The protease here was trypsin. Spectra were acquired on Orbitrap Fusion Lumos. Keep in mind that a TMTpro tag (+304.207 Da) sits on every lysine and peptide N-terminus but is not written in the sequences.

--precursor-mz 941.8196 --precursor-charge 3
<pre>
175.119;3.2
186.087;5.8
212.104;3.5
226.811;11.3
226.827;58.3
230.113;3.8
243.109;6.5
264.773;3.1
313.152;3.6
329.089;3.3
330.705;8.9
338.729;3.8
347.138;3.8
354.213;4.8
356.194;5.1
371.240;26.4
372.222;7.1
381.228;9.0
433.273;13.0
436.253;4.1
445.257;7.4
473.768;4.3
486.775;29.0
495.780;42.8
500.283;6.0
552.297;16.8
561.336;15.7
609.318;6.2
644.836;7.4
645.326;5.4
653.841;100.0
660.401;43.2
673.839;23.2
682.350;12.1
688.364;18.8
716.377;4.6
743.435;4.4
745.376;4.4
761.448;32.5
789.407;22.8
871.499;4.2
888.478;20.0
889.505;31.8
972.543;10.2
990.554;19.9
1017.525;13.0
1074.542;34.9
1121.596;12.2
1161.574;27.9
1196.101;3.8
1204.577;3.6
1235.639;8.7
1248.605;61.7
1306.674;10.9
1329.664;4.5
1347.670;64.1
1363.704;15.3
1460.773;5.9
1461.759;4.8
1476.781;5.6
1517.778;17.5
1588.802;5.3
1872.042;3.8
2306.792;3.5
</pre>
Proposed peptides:
#1 QQVTQTMNAGIVSSGEVTSTEPVR (prob. 0.99)
Elemental formula: C111[13C]7H200N32[15N]2O43S
Intensity explained: 60%
Backbone bonds with an ion: 21 of 23
Peaks accounted for:
mz,ion
175.119,y1
186.087,internal NA
212.104,internal TQ-H2O
230.113,internal TQ
243.109,internal NAG
347.138,internal TMN
354.213,y3-NH3
356.194,internal NAGI
371.240,y3
433.273,b1
500.283,y4
561.336,b2
660.401,b3
688.364,y6
743.435,b4-H2O
761.448,b4
789.407,y7
871.499,b5-H2O
888.478,y8
889.505,b5
972.543,b6-H2O
990.554,b6
1017.525,y9
1074.542,y10
1121.596,b7
1161.574,y11
1196.101,y23²⁺
1235.639,b8
1248.605,y12
1306.674,b9
1329.664,y13-H2O
1347.670,y13
1363.704,b10
1460.773,y14
1476.781,b11
1517.778,y15
1588.802,y16